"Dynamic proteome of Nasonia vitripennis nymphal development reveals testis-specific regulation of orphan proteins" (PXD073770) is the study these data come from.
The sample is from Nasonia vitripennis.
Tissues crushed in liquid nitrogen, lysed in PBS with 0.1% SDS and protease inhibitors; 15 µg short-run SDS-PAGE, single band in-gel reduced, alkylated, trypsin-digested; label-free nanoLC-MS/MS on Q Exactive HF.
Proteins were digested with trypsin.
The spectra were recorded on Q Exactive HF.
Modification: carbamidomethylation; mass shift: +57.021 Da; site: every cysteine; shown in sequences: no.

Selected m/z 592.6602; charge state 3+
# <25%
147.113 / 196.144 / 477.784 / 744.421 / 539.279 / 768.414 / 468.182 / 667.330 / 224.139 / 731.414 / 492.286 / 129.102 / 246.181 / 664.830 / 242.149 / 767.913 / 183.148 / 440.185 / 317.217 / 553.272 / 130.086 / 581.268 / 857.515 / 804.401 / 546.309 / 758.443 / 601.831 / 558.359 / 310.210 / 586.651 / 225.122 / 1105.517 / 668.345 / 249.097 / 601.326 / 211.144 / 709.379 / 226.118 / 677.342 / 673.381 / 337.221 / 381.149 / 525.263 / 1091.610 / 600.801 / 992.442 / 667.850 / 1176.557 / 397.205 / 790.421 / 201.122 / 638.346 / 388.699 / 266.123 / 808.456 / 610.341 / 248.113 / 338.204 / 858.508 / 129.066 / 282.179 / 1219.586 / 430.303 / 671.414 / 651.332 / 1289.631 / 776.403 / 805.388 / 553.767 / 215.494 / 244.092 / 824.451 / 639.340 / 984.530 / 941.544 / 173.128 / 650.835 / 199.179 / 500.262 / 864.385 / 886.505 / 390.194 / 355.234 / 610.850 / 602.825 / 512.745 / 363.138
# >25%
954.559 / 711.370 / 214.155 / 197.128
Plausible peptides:
1. QLISDQHPLADQIAVK: 99%
Mods: none; Molecular formula: C78H130N22O25; Monoisotopic mass: 1774.9577 Da; Mass error: +0.6 ppm; Share of listed intensity explained: 69%; Cleavages seen: 15 of 15
Ion assignments: y1-18 129.102, y1-17 130.086, y1 147.113, int IS-28 173.128, int PL-28 183.148, int IS 201.122, int PL 211.144, a2 214.155, b2-18 224.139, b2-17 225.122, b2 242.149, int DQ 244.092, y2 246.181, int QH 266.123, int PLA 282.179, y3 317.217, b3-18 337.221, b3-17 338.204, b3 355.234, int DQH 381.149, int PLAD 397.205, y4 430.303, int SDQH 468.182, y9^2 477.784, int PLADQ 525.263, b5-18 539.279, y10^2 546.309, y5 558.359, p-18^3 586.651, b11-18^2 600.801, y11-17^2 601.831, y11^2 610.341, int PLADQI 638.346, b12-18^2 664.830, b6-18 667.330, y12^2 667.850, y6 673.381, y13^2 711.370, y7 744.421, y14^2 767.913, y14^2 isotope 768.414, b7-18 804.401, b7-17 805.388, y15^2 824.451, y8 857.515, y9 954.559, y10 1091.610